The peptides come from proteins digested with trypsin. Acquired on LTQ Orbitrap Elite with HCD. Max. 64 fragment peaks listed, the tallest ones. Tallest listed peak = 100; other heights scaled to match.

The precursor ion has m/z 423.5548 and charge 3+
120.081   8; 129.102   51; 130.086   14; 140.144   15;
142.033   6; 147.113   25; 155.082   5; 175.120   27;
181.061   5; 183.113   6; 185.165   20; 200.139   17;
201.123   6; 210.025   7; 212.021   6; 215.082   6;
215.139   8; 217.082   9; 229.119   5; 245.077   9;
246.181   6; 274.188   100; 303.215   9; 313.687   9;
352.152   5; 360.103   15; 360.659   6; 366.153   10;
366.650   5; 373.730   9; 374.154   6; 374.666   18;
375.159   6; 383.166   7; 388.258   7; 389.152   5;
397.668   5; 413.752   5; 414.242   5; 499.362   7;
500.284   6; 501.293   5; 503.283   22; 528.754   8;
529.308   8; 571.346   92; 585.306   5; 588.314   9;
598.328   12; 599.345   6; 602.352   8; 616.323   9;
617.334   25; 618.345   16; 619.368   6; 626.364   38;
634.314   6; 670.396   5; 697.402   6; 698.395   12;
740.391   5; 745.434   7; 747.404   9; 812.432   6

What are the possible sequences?
VLDEDAPPEKR (99%)

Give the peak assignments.
175.120 -> y_1, 303.215 -> y_2, 529.308 -> y_4, 626.364 -> y_5, 313.687 -> y_5 2+, 697.402 -> y_6, 812.432 -> y_7, 528.754 -> y_9 2+, 185.165 -> a_2